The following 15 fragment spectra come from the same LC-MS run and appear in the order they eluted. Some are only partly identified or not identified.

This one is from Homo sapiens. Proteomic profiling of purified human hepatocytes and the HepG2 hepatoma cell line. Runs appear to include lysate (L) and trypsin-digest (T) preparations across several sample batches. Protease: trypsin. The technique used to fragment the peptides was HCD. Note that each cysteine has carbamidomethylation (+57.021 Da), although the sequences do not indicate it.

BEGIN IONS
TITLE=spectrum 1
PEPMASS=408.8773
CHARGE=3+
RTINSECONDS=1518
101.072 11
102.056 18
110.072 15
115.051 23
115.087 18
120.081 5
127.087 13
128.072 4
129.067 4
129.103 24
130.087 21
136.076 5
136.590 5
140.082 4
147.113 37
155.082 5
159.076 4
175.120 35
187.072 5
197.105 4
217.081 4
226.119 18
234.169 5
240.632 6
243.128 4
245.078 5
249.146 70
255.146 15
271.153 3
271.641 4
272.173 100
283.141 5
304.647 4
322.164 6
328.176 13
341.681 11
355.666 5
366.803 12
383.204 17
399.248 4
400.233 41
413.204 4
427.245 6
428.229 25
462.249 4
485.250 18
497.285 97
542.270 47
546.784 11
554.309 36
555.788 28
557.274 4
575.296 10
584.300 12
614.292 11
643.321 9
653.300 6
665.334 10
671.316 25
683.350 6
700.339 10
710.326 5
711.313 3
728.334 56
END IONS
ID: GGGRVDEGPQPR
Confidence: 99%
Taxon: Homo sapiens
Peak identities: y(1) = 175.120, y(2) = 272.173, y(2)²⁺ = 136.590, y(3) = 400.233, y(4) = 497.285, y(4)²⁺ = 249.146, y(5) = 554.309, y(6) = 683.350, y(10)²⁺ = 555.788, y(11)²⁺ = 584.300, b(2) = 115.051, b(4) = 328.176, b(5) = 427.245, b(6) = 542.270, b(6)²⁺ = 271.641, b(7) = 671.316, b(8) = 728.334, b(9)²⁺ = 413.204, y(2)-NH3 = 255.146, y(3)-NH3 = 383.204, y(4)-NH3²⁺ = 240.632, y(6)-H2O = 665.334, y(10)-H2O²⁺ = 546.784, y(11)-H2O²⁺ = 575.296, b(7)-H2O = 653.300, b(8)-H2O = 710.326, b(8)-NH3 = 711.313, b(8)-H2O²⁺ = 355.666, a(5) = 399.248, a(7) = 643.321, a(8) = 700.339, GP-CO internal = 127.087, GP internal = 155.082, EG-CO internal = 159.076, EG internal = 187.072, DE-CO internal = 217.081, PQ internal = 226.119, DE internal = 245.078, GGR internal = 271.153, GPQ internal = 283.141, GRVD internal = 428.229, imm. Q = 101.072, imm. E = 102.056

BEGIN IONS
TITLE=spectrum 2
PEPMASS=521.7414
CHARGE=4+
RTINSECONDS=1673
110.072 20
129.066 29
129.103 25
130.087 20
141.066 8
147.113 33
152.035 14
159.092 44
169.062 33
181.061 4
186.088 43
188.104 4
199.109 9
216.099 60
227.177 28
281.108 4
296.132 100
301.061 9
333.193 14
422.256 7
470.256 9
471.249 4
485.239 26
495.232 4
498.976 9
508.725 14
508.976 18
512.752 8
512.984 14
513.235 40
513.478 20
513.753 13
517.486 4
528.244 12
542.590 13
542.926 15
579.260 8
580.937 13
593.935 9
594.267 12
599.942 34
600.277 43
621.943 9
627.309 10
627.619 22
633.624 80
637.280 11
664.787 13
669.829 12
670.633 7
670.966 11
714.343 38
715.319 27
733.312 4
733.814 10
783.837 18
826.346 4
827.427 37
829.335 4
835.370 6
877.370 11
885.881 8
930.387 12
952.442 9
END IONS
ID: GQTGN(deam)SSRGPGDGGNRDHWK
Confidence: 85%
Taxon: Homo sapiens
Peak identities: y(1) = 147.113, y(2) = 333.193, y(3) = 470.256, y(8)²⁺ = 485.239, y(15)³⁺ = 542.590, y(16)³⁺ = 580.937, y(17)³⁺ = 599.942, y(18)³⁺ = 633.624, b(2) = 186.088, y(1)-H2O = 129.103, y(1)-NH3 = 130.087, y(8)-NH3 = 952.442, b(2)-NH3 = 169.062, precursor-NH3⁴⁺ = 517.486, imm. H = 110.072, imm. W = 159.092, y(15)³⁺ isotope = 542.926, y(17)³⁺ isotope = 600.277

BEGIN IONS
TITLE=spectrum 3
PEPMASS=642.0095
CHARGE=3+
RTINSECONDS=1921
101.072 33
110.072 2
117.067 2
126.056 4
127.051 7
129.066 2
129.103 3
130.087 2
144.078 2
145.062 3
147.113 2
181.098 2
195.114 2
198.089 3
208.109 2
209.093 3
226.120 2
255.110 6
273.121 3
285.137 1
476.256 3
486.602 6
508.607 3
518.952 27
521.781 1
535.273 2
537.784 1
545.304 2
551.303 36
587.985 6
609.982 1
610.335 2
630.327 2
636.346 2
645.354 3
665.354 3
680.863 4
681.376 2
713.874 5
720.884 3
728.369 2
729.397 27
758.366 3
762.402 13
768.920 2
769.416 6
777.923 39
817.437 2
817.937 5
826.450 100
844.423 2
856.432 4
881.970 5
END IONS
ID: GSQPPPAAESQSSLRRQK
Confidence: 90%
Taxon: Homo sapiens
Peak identities: y(1) = 147.113, y(9)²⁺ = 545.304, y(11)²⁺ = 645.354, y(12)²⁺ = 680.863, y(13)²⁺ = 729.397, y(14)²⁺ = 777.923, y(15)²⁺ = 826.450, y(15)³⁺ = 551.303, b(2) = 145.062, b(3) = 273.121, y(1)-H2O = 129.103, y(1)-NH3 = 130.087, y(11)-H2O²⁺ = 636.346, y(13)-NH3²⁺ = 720.884, y(14)-H2O²⁺ = 768.920, y(14)-NH3²⁺ = 769.416, y(15)-H2O²⁺ = 817.437, y(15)-NH3²⁺ = 817.937, y(16)-NH3²⁺ = 881.970, b(2)-H2O = 127.051, b(3)-H2O = 255.110, a(2) = 117.067, PP internal = 195.114, QP internal = 226.120, imm. Q = 101.072

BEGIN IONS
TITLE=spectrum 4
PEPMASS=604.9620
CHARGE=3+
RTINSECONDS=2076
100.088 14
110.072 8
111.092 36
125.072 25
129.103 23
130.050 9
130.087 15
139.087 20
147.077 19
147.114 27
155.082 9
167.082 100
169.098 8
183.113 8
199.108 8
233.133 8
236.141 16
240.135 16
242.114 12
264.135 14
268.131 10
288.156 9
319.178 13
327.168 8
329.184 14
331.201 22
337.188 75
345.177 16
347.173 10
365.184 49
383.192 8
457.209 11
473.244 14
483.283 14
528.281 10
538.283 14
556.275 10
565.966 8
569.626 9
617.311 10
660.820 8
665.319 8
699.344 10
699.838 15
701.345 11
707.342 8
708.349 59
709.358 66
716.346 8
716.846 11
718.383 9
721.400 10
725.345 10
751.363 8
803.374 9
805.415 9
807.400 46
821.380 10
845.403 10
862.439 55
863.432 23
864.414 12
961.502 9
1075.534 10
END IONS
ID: (carb)-PGPTPSGTNVGSSGRSPSK
Confidence: 90%
Taxon: Homo sapiens
Peak identities: y(1) = 147.114, y(3) = 331.201, y(7) = 718.383, y(8) = 805.415, y(9) = 862.439, y(10) = 961.502, y(11) = 1075.534, y(11)²⁺ = 538.283, y(13)²⁺ = 617.311, y(14)²⁺ = 660.820, y(15)²⁺ = 709.358, y(1)-H2O = 129.103, y(1)-NH3 = 130.087, y(7)-NH3 = 701.345, y(9)-NH3 = 845.403, y(16)-NH3²⁺ = 751.363, PSG internal = 242.114, PTPS internal = 383.192, PSGTNV internal = 556.275

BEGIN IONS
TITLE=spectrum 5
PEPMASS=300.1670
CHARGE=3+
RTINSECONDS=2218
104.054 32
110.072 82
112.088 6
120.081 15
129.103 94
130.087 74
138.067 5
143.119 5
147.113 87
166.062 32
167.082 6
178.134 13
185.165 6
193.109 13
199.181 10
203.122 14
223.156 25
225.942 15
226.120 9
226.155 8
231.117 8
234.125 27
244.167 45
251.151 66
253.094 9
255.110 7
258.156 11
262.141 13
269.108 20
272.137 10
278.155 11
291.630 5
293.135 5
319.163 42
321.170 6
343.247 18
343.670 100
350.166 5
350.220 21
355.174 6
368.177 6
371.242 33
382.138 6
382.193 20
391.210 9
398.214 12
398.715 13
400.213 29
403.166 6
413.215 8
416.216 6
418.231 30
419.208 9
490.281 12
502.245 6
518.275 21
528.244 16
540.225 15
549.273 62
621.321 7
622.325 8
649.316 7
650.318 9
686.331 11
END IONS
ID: VLHMVGDK
Confidence: 99%
Taxon: Homo sapiens
Peak identities: y(1) = 147.113, y(2) = 262.141, y(3) = 319.163, y(4) = 418.231, y(5) = 549.273, y(6) = 686.331, y(6)²⁺ = 343.670, y(7)²⁺ = 400.213, b(3) = 350.220, y(1)-H2O = 129.103, y(1)-NH3 = 130.087, y(7)-H2O²⁺ = 391.210, a(2) = 185.165, MV-CO internal = 203.122, LH-CO internal = 223.156, MV internal = 231.117, LH internal = 251.151, HM internal = 269.108, HMV internal = 368.177, LHM internal = 382.193, MVGD internal = 403.166, imm. M = 104.054, imm. H = 110.072

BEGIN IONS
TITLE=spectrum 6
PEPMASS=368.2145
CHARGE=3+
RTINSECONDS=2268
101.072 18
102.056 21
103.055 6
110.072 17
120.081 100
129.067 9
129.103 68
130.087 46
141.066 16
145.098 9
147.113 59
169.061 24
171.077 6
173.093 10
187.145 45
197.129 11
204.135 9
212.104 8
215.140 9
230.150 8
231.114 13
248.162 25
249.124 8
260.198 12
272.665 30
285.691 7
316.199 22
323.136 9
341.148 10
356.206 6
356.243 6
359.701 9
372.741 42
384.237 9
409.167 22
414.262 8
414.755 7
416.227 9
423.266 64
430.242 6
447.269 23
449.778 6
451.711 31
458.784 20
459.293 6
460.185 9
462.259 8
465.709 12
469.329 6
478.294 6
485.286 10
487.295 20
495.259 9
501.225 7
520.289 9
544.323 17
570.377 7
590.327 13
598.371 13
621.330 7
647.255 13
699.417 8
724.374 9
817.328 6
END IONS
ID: EGATIRNITK
Confidence: 99%
Peak identities: y(1) = 147.113, y(2) = 248.162, y(5)²⁺ = 316.199, y(6)²⁺ = 372.741, y(7)²⁺ = 423.266, y(8)²⁺ = 458.784, y(9)²⁺ = 487.295, y(1)-H2O = 129.103, y(1)-NH3 = 130.087, y(2)-H2O = 230.150, y(7)-H2O²⁺ = 414.262, y(7)-NH3²⁺ = 414.755, y(8)-H2O²⁺ = 449.778, y(9)-H2O²⁺ = 478.294, b(2)-H2O = 169.061, b(4)-H2O = 341.148, b(7)-H2O = 724.374, a(1) = 102.056, IRN internal = 384.237, TIRN internal = 485.286

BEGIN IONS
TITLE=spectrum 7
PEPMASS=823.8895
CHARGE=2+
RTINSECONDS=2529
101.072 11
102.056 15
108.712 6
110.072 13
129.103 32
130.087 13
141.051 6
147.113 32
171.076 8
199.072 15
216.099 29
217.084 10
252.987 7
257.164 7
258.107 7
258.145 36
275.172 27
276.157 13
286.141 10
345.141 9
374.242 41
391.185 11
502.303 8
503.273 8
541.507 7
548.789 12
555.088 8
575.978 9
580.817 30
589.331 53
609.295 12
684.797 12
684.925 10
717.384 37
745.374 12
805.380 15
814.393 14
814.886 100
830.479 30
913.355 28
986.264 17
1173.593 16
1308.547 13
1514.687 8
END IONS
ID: QSEEN(deam)NNLQSQVQK
Confidence: 45%
Other contenders: QSEENN(deam)NLQSQVQK 35%; QSEENNN(deam)LQSQVQK 20%
These differ only in where the modification sits.
Taxon: Homo sapiens
Peak identities (best match): y(1) = 147.113, y(2) = 275.172, y(3) = 374.242, y(4) = 502.303, y(5) = 589.331, y(6) = 717.384, y(7) = 830.479, y(10) = 1173.593, b(2) = 216.099, b(3) = 345.141, y(1)-H2O = 129.103, y(1)-NH3 = 130.087, y(2)-NH3 = 258.145, b(2)-NH3 = 199.072, b(8)-NH3 = 913.355, a(1) = 101.072, precursor-H2O²⁺ = 814.886, SE internal = 217.084, imm. E = 102.056

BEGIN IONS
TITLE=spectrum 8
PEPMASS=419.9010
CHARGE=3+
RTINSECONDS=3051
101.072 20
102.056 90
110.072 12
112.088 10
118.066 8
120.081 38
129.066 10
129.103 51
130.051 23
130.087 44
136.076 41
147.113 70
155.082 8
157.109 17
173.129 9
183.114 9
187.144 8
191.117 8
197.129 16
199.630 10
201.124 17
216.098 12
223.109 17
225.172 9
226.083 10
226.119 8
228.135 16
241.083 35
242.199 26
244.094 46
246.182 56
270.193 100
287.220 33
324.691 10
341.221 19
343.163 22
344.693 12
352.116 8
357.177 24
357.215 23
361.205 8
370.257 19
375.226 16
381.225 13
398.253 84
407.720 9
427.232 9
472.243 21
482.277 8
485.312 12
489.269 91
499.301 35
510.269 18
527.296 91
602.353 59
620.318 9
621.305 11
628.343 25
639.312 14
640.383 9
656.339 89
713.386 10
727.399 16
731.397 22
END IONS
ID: RLQEEINEVK
Confidence: 99%
Taxon: Homo sapiens
Peak identities: y(1) = 147.113, y(2) = 246.182, y(3) = 375.226, y(4) = 489.269, y(5) = 602.353, y(6) = 731.397, b(2) = 270.193, b(3) = 398.253, b(3)²⁺ = 199.630, b(4) = 527.296, b(5) = 656.339, y(1)-H2O = 129.103, y(1)-NH3 = 130.087, y(3)-H2O = 357.215, y(4)-NH3 = 472.243, y(6)-H2O = 713.386, b(3)-NH3 = 381.225, b(3)-NH3²⁺ = 191.117, b(4)-NH3 = 510.269, b(5)-NH3 = 639.312, a(2) = 242.199, a(3) = 370.257, a(4) = 499.301, a(5) = 628.343, NE-CO internal = 216.098, NE-H2O internal = 226.083, IN internal = 228.135, NE internal = 244.094, NEV internal = 343.163, EIN internal = 357.177, imm. Q = 101.072, imm. E = 102.056, imm. R-NH3 = 112.088

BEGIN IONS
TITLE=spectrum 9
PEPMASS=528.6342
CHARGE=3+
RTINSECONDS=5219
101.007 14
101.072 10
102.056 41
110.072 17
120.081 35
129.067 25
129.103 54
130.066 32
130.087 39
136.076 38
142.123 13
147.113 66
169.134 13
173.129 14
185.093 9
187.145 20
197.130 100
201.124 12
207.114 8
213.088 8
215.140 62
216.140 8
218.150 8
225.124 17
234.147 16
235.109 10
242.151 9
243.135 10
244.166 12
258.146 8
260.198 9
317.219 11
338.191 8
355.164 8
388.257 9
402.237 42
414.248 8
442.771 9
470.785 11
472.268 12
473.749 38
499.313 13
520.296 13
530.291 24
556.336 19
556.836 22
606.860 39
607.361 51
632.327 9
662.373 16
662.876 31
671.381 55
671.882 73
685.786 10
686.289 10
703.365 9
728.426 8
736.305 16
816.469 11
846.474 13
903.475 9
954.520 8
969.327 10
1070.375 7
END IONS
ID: EIETNLRSGPVAGIK
Confidence: 99%
Taxon: Homo sapiens
Peak identities: y(1) = 147.113, y(2) = 260.198, y(3) = 317.219, y(4) = 388.257, y(5)²⁺ = 244.166, y(8) = 728.426, y(9)²⁺ = 442.771, y(10)²⁺ = 499.313, y(11)²⁺ = 556.336, y(12)²⁺ = 606.860, y(13)²⁺ = 671.381, b(2) = 243.135, y(1)-H2O = 129.103, y(1)-NH3 = 130.087, y(13)-H2O²⁺ = 662.373, b(2)-H2O = 225.124, a(1) = 102.056, a(2) = 215.140, AGI internal = 242.151, LRSG internal = 414.248, y(11)²⁺ isotope = 556.836, y(12)²⁺ isotope = 607.361, y(13)²⁺ isotope = 671.882

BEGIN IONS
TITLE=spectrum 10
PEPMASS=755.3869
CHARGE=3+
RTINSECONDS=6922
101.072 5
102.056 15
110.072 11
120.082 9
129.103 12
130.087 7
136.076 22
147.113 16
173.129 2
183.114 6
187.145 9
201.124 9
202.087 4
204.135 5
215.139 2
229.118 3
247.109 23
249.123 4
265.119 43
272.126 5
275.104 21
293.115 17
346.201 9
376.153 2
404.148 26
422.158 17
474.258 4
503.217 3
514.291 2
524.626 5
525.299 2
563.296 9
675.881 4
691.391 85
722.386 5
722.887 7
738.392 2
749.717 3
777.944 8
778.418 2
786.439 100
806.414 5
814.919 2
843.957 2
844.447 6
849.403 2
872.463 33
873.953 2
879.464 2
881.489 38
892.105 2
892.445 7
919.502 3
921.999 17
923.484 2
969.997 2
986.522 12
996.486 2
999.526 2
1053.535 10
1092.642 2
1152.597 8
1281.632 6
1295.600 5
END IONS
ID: EYEVGDPGQRTLLDPGRFSK
Confidence: 90%
Taxon: Homo sapiens
Peak identities: y(1) = 147.113, y(6) = 691.391, y(6)²⁺ = 346.201, y(7) = 806.414, y(8) = 919.502, y(14)²⁺ = 786.439, y(15)²⁺ = 843.957, y(16)²⁺ = 872.463, y(17)²⁺ = 921.999, y(18)²⁺ = 986.522, b(2) = 293.115, b(3) = 422.158, y(1)-H2O = 129.103, y(1)-NH3 = 130.087, b(2)-H2O = 275.104, b(3)-H2O = 404.148, b(4)-H2O = 503.217, a(1) = 102.056, a(2) = 265.119, precursor-NH3³⁺ = 749.717, TL-CO internal = 187.145, EV-CO internal = 201.124, TL internal = 215.139, EV internal = 229.118, VGD internal = 272.126, imm. Q = 101.072, imm. F = 120.082, imm. Y = 136.076

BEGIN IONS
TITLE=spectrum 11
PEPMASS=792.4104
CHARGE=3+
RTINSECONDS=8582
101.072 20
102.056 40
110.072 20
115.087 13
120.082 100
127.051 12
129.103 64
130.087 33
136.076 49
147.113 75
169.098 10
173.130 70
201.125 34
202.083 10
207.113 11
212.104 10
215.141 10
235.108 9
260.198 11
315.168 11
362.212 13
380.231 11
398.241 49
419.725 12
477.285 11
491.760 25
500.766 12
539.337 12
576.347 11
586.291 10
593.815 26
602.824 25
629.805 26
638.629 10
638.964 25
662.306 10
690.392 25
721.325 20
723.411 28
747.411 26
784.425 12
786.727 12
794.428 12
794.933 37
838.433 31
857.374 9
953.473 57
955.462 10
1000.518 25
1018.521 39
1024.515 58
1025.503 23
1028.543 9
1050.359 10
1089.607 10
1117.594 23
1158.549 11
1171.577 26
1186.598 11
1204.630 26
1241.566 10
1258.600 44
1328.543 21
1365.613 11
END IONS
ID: LGSRLYGPSSVSFADDFVRSSK
Confidence: 99%
Taxon: Homo sapiens
Peak identities: y(1) = 147.113, y(4) = 477.285, y(5) = 576.347, y(6) = 723.411, y(6)²⁺ = 362.212, y(7) = 838.433, y(7)²⁺ = 419.725, y(8) = 953.473, y(9) = 1024.515, y(10) = 1171.577, y(10)²⁺ = 586.291, y(11) = 1258.600, y(11)²⁺ = 629.805, b(6) = 690.392, b(7) = 747.411, b(10) = 1018.521, b(11) = 1117.594, b(12) = 1204.630, b(12)²⁺ = 602.824, y(1)-H2O = 129.103, y(1)-NH3 = 130.087, y(11)-NH3 = 1241.566, b(10)-H2O = 1000.518, b(10)-H2O²⁺ = 500.766, b(12)-H2O = 1186.598, b(12)-H2O²⁺ = 593.815, a(11) = 1089.607, precursor-NH3³⁺ = 786.727, SF-CO internal = 207.113, SF internal = 235.108, imm. F = 120.082, imm. Y = 136.076

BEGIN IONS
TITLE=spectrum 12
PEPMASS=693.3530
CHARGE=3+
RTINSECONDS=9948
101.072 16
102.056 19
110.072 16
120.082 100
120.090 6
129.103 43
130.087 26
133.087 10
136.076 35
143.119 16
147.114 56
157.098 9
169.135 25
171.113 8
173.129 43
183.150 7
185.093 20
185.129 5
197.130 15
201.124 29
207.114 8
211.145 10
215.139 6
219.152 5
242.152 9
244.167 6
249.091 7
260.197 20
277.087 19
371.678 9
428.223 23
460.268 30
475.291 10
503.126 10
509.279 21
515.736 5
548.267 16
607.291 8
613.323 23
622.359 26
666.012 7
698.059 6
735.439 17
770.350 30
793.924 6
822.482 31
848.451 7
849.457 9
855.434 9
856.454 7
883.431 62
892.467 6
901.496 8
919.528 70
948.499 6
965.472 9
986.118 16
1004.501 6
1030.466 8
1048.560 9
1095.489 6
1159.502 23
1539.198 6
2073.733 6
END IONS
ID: FSTRDYIM(ox)EPSIFNTLK
Confidence: 99%
Taxon: Homo sapiens
Peak identities: y(1) = 147.114, y(2) = 260.197, y(4) = 475.291, y(5) = 622.359, y(6) = 735.439, y(7) = 822.482, y(8) = 919.528, y(8)²⁺ = 460.268, y(9) = 1048.560, b(5) = 607.291, b(6) = 770.350, b(7) = 883.431, b(8) = 1030.466, b(8)²⁺ = 515.736, b(9) = 1159.502, y(1)-H2O = 129.103, y(1)-NH3 = 130.087, a(2) = 207.114, a(7) = 855.434, PS-CO internal = 157.098, SI-CO internal = 173.129, PS internal = 185.093, TL-H2O internal = 197.130, SI internal = 201.124, TL internal = 215.139, M(ox)E-CO internal = 249.091, M(ox)E internal = 277.087, imm. E = 102.056, imm. F = 120.082, imm. Y = 136.076

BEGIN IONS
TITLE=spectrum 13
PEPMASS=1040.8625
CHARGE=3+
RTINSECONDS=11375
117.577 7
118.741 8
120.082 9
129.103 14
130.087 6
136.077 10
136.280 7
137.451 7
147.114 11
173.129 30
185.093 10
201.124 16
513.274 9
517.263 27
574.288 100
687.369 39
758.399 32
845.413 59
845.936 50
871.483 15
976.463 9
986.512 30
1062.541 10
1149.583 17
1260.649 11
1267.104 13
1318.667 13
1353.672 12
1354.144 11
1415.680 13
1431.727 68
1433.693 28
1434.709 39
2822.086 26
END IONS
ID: SITNPRYLDSLGNPSAN(deam)GLYDLALGPADSK
Confidence: 90%
Taxon: Homo sapiens
Peak identities: y(1) = 147.114, y(2)²⁺ = 117.577, y(5) = 517.263, y(6) = 574.288, y(7) = 687.369, y(8) = 758.399, y(9) = 871.483, y(10) = 986.512, y(11) = 1149.583, y(14) = 1434.709, y(17)²⁺ = 845.413, b(2) = 201.124, b(5) = 513.274, b(11) = 1260.649, b(13) = 1431.727, y(1)-H2O = 129.103, y(1)-NH3 = 130.087, a(2) = 173.129, PS internal = 185.093, imm. Y = 136.077

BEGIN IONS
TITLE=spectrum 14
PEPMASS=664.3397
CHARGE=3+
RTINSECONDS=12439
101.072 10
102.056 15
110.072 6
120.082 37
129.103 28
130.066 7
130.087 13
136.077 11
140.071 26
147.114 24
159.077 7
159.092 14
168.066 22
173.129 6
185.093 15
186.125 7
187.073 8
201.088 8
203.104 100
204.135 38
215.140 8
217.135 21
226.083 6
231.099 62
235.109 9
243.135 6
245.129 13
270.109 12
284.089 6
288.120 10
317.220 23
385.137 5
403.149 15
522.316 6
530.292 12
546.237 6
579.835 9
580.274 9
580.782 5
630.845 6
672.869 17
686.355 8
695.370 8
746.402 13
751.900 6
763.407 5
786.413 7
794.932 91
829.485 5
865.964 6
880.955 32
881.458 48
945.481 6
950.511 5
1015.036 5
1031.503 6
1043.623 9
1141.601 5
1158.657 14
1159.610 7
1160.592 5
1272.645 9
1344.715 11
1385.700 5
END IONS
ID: TEGDPFWDTIRDQILGK
Confidence: 99%
Taxon: Homo sapiens
Peak identities: y(1) = 147.114, y(2) = 204.135, y(3) = 317.220, y(7) = 829.485, y(9) = 1043.623, y(9)²⁺ = 522.316, y(10) = 1158.657, y(10)²⁺ = 579.835, y(11)²⁺ = 672.869, y(12)²⁺ = 746.402, y(13)²⁺ = 794.932, y(15)²⁺ = 880.955, y(16)²⁺ = 945.481, b(2) = 231.099, b(3) = 288.120, b(4) = 403.149, y(1)-H2O = 129.103, y(1)-NH3 = 130.087, y(2)-H2O = 186.125, y(13)-NH3²⁺ = 786.413, b(3)-H2O = 270.109, b(4)-H2O = 385.137, a(2) = 203.104, EG-CO internal = 159.077, EG internal = 187.073, TI internal = 215.140, PF-CO internal = 217.135, PF internal = 245.129, DPFW internal = 546.237, imm. Q = 101.072, imm. E = 102.056, imm. F = 120.082, imm. W = 159.092, y(15)²⁺ isotope = 881.458

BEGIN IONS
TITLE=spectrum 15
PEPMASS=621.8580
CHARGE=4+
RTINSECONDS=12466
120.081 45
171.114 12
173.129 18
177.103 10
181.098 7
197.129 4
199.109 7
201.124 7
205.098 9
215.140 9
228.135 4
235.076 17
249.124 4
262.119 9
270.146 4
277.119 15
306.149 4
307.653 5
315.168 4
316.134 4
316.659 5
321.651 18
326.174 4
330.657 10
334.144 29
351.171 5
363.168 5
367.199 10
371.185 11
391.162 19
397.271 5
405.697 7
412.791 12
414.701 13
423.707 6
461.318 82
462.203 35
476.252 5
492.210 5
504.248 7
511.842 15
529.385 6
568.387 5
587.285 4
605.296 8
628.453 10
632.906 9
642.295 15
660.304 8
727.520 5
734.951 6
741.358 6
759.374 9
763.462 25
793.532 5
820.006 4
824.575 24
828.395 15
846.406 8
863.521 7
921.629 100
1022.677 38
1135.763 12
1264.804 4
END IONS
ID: M(ox)SVQPTVSLGGFEITPPVVLRLK
Confidence: 99%
Taxon: Homo sapiens
Peak identities: y(4) = 529.385, y(5) = 628.453, y(6) = 727.520, y(7) = 824.575, y(7)²⁺ = 412.791, y(8) = 921.629, y(8)²⁺ = 461.318, y(9) = 1022.677, y(9)²⁺ = 511.842, y(10) = 1135.763, y(10)²⁺ = 568.387, y(11) = 1264.804, y(11)²⁺ = 632.906, y(13)²⁺ = 734.951, y(14)²⁺ = 763.462, y(15)²⁺ = 820.006, y(16)²⁺ = 863.521, b(2) = 235.076, b(3) = 334.144, b(4) = 462.203, b(6) = 660.304, b(7) = 759.374, b(8) = 846.406, b(3)-CH4SO = 270.146, b(3)-H2O = 316.134, b(6)-H2O = 642.295, b(7)-H2O = 741.358, b(8)-H2O = 828.395, a(3) = 306.149, LG internal = 171.114, TV-CO internal = 173.129, GF-CO internal = 177.103, PT-H2O internal = 181.098, PV internal = 197.129, PT internal = 199.109, TV internal = 201.124, GF internal = 205.098, IT internal = 215.140, VQ internal = 228.135, FE-CO internal = 249.124, GGF internal = 262.119, FE internal = 277.119, SVQ internal = 315.168, GGFE internal = 391.162, imm. F = 120.081